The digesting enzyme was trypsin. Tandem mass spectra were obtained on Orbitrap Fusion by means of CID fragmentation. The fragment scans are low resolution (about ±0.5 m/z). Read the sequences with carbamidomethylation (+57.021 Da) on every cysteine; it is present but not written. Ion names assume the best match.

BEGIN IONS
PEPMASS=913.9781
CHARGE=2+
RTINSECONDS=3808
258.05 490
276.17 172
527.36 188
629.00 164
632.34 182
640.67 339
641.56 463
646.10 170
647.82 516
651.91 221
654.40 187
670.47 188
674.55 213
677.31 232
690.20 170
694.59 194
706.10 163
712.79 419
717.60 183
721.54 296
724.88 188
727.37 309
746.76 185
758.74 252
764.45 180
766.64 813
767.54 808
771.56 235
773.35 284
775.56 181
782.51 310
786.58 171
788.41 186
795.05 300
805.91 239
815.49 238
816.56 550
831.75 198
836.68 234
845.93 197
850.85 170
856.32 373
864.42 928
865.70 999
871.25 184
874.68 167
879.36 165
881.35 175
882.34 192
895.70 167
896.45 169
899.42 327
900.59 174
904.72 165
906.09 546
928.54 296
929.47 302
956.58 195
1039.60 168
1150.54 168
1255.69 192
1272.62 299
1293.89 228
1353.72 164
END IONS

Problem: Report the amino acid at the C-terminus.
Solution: Glutamine, written Q.

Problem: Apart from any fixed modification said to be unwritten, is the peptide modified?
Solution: No, there is none to report.

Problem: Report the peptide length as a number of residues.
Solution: 16 residues long.

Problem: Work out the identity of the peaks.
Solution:
y2 276.17
a5 527.36
y6 717.60
b7 771.56
b8 899.42
b8 iso1 900.59
y8 928.54
y9-NH3 1039.60
y11-NH3 1255.69
y11 1272.62
b12 1353.72

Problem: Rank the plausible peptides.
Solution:
#1 LQTLVSEQPNKDVVEQ - 0.99

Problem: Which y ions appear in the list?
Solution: y2, y6, y8 and y11.

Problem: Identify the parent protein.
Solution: Kinectin (KTN1, Q86UP2), residues 717 to 732.

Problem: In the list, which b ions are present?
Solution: b7, b8 and b12.

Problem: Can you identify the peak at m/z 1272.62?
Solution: The peak at m/z 1272.62 comes from y11, that is, the last 11 residues (SEQPNKDVVEQ), charge 1+.